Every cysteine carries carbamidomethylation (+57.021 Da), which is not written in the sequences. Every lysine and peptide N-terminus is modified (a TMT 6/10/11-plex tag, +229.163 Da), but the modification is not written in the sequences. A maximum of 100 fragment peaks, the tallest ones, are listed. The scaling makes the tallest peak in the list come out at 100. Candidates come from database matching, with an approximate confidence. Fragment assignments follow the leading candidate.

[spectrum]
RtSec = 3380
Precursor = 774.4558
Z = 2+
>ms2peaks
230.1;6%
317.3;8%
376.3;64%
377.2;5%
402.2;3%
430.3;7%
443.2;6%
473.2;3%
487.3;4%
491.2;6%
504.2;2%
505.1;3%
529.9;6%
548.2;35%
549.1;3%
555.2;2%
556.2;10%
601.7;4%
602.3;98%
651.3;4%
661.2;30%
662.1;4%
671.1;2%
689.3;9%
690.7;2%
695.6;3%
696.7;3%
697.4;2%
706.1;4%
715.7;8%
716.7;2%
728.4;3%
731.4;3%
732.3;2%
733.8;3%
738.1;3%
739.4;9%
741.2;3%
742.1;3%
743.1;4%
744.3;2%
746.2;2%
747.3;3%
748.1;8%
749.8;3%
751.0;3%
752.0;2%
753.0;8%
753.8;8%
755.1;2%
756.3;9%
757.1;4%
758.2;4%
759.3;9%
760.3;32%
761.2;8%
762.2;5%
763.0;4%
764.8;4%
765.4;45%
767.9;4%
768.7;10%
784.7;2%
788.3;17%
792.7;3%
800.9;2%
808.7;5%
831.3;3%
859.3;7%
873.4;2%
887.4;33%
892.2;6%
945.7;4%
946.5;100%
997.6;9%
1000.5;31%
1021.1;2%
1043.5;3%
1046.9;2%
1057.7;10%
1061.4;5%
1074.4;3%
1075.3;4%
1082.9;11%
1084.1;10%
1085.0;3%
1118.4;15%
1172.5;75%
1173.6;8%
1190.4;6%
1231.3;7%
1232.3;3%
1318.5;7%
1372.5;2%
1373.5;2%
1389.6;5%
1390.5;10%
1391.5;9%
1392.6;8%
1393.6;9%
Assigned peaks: b1 (317.3), y1 (376.3), y1 iso1 (377.2), a2 (402.2), y2-H2O (473.2), b3 (487.3), y2 (491.2), y3 (548.2), y3 iso1 (549.1), b4 (602.3), y4 (661.2), y4 iso1 (662.1), b5 (689.3), y5 (760.3), y5 iso1 (761.2), parent-H2O²⁺ (765.4), b6 (788.3), b7 (887.4), y7 (946.5), b8 (1000.5), y8-H2O (1043.5), b9 (1057.7), y8 (1061.4), y9 (1118.4), b10 (1172.5), b10 iso1 (1173.6)
What it could be:
1. SIGDSVVIGDK: 0.99
Explained intensity: 65%
Bonds covered: 10 of 10
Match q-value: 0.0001
From protein: Inositol 1,4,5-trisphosphate-gated calcium channel ITPR1 (Itpr1, P11881)
Location: 171-181
Species: Mus musculus
Observed mass: 1546.897 Da
Order not shown by the fragments: none

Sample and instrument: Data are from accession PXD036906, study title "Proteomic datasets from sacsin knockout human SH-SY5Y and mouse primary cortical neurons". Species of origin: Mus musculus. Cleavage enzyme: trypsin. Frag. method: CID. Fragment masses are of low resolution, good to about 0.5 m/z.